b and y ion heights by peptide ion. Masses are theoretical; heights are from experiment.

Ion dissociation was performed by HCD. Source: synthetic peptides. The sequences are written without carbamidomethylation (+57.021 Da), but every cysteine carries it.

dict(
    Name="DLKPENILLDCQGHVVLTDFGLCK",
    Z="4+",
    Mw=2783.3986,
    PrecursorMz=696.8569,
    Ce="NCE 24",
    peak_mz=[147.113, 229.118, 307.143, 349.179, 357.213, 405.721, 420.700, 462.263, 477.249, 518.805, 545.266, 576.310, 583.309, 611.317, 621.303, 624.317, 658.997, 673.350, 697.352, 737.380, 739.344, 810.071, 810.436, 817.404, 840.392, 852.770, 866.938, 874.908, 916.472, 923.520, 931.450, 953.476, 973.014, 987.992, 1023.538, 1036.604, 1052.544, 1081.052, 1151.613],
    int=[2, 4, 3, 5, 1, 13, 2, 13, 7, 2, 1, 1, 3, 1, 6, 9, 6, 2, 52, 3, 6, 1, 61, 15, 9, 3, 7, 58, 9, 16, 100, 7, 3, 28, 1, 1, 4, 3, 2],
    assignment=["y1", "b2", "y2", "b6^2+", "b3", "b7^2+", "y7^2+", "b8^2+", "y4", "b9^2+", "y14^3+", "y10^2+", "b5", "b16^3+", "y16^3+", "y5", "y17^3+", "y12^2+", "b6", "y13^2+", "y6", "y21^3+", "b7", "b14^2+", "y7", "y22^3+", "b15^2+", "y15^2+", "b16^2+", "b8", "y16^2+", "y8", "b17^2+", "y17^2+", "b18^2+", "b9", "y9", "b19^2+", "y10"]
)

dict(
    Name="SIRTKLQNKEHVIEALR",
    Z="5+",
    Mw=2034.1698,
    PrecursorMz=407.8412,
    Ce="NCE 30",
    peak_mz=[175.119, 180.124, 201.123, 288.203, 301.187, 350.229, 357.224, 359.240, 419.251, 445.921, 446.249, 458.272, 471.280, 478.944, 483.944, 488.283, 516.639, 559.653, 560.325, 583.332, 586.367, 599.849, 601.367, 604.841, 668.378, 668.870, 700.435, 717.912],
    int=[48, 2, 3, 33, 2, 3, 3, 46, 3, 100, 55, 6, 13, 78, 4, 79, 11, 7, 2, 5, 6, 2, 19, 2, 19, 11, 2, 4],
    assignment=["y1", "y3^2+", "b2", "y2", "y5^2+", "b6^2+", "b3", "y3", "y7^2+", "b11^3+", "y11^3+", "b4", "b8^2+", "b12^3+", "y12^3+", "y4", "b13^3+", "b14^3+", "y14^3+", "b15^3+", "b5", "b10^2+", "y5", "y10^2+", "b11^2+", "y11^2+", "y6", "b12^2+"]
)

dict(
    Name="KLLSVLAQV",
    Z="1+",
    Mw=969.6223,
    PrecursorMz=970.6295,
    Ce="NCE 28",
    peak_mz=[242.186, 246.145, 317.182, 355.270, 430.266, 442.302, 541.371, 616.366, 654.455, 725.492, 853.551],
    int=[2, 7, 4, 11, 3, 10, 69, 5, 85, 100, 89],
    assignment=["b2", "y2", "y3", "b3", "y4", "b4", "b5", "y6", "b6", "b7", "b8"]
)

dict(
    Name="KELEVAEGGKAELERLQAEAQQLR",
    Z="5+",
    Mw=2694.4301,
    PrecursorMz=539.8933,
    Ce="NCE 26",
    peak_mz=[175.119, 208.634, 250.639, 258.145, 272.664, 288.203, 308.182, 335.692, 371.229, 416.262, 472.251, 500.271, 521.282, 544.320, 547.293, 556.801, 599.340, 606.844, 614.006, 615.357, 621.322, 627.674, 633.013, 651.353, 671.365, 676.027, 677.864, 694.367, 699.706, 718.046, 744.400, 760.733, 792.429, 799.420, 827.947, 876.978, 913.463, 1041.047],
    int=[29, 3, 1, 5, 10, 37, 8, 5, 6, 82, 4, 46, 5, 41, 4, 4, 65, 5, 4, 38, 10, 56, 51, 78, 12, 71, 6, 100, 41, 41, 5, 5, 4, 4, 6, 4, 4, 9],
    assignment=["y1", "y3^2+", "b4^2+", "b2", "y4^2+", "y2", "y5^2+", "b6^2+", "b3", "y3", "y8^2+", "b4", "b10^2+", "y4", "b15^3+", "b11^2+", "b5", "y10^2+", "y16^3+", "y5", "b12^2+", "b17^3+", "y17^3+", "b18^3+", "y11^2+", "y18^3+", "b13^2+", "b19^3+", "y19^3+", "b20^3+", "y6", "b21^3+", "y13^2+", "b7", "y14^2+", "b16^2+", "b9", "b19^2+"]
)

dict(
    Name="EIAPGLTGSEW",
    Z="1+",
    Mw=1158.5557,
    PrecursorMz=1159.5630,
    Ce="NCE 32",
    peak_mz=[205.097, 243.134, 314.171, 334.140, 421.172, 468.245, 478.193, 579.241, 581.329, 682.377, 692.325, 739.398, 749.346, 826.430, 846.399, 917.436],
    int=[5, 4, 4, 3, 2, 8, 1, 14, 5, 3, 4, 1, 2, 1, 100, 13],
    assignment=["y1", "b2", "b3", "y2", "y3", "b5", "y4", "y5", "b6", "b7", "y6", "b8", "y7", "b9", "y8", "y9"]
)

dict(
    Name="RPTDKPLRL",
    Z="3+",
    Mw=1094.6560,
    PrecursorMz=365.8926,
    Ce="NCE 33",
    peak_mz=[249.674, 254.161, 288.203, 355.209, 401.287, 470.236, 498.340, 598.331, 626.435, 741.462],
    int=[22, 18, 16, 10, 37, 50, 100, 10, 4, 1],
    assignment=["y4^2+", "b2", "y2", "b3", "y3", "b4", "y4", "b5", "y5", "y6"]
)

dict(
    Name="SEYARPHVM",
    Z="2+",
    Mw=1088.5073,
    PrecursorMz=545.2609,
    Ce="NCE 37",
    peak_mz=[150.058, 217.082, 249.127, 380.145, 386.186, 421.201, 483.238, 607.283, 639.340, 704.336, 710.377, 841.395, 873.440, 1002.483],
    int=[20, 58, 19, 7, 7, 37, 19, 31, 17, 12, 53, 97, 100, 7],
    assignment=["y1", "b2", "y2", "b3", "y3", "b7^2+", "y4", "b5", "y5", "b6", "y6", "b7", "y7", "y8"]
)

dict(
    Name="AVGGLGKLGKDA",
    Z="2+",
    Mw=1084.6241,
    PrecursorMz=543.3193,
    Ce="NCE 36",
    peak_mz=[171.113, 205.082, 228.134, 285.156, 333.177, 390.198, 401.245, 429.756, 458.267, 503.282, 507.801, 583.356, 631.377, 688.399, 696.440, 801.483, 858.504, 915.526],
    int=[41, 8, 15, 17, 7, 11, 3, 9, 27, 19, 11, 14, 9, 45, 3, 11, 13, 100],
    assignment=["b2", "y2", "b3", "b4", "y3", "y4", "y8^2+", "y9^2+", "y10^2+", "y5", "y11^2+", "b7", "y6", "y7", "b8", "y8", "y9", "y10"]
)

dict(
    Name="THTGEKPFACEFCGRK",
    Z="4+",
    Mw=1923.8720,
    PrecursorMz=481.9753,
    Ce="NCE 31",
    peak_mz=[147.113, 180.621, 239.114, 260.637, 303.214, 334.171, 340.162, 360.235, 376.190, 392.176, 397.183, 398.692, 420.189, 424.527, 449.725, 467.225, 469.212, 478.707, 485.243, 514.226, 520.266, 526.226, 529.247, 562.929, 565.258, 587.760, 593.596, 608.615, 629.780, 636.287, 654.321, 667.334, 700.334, 764.855, 793.366, 796.377, 956.408, 1027.445, 1174.513, 1271.566],
    int=[15, 3, 100, 7, 3, 22, 14, 37, 3, 14, 6, 1, 2, 41, 4, 5, 2, 21, 10, 33, 73, 17, 8, 40, 12, 43, 2, 3, 11, 82, 9, 37, 9, 3, 7, 19, 14, 11, 4, 3],
    assignment=["y1", "y3^2+", "b2", "y4^2+", "y2", "y5^2+", "b3", "y3", "b7^2+", "y9^3+", "b4", "y6^2+", "b11^3+", "y10^3+", "b8^2+", "y11^3+", "b12^3+", "y7^2+", "b9^2+", "y8^2+", "y4", "b5", "y13^3+", "y14^3+", "b10^2+", "y9^2+", "b15^3+", "y15^3+", "b11^2+", "y10^2+", "b6", "y5", "y11^2+", "y12^2+", "y13^2+", "y6", "y7", "y8", "y9", "y10"]
)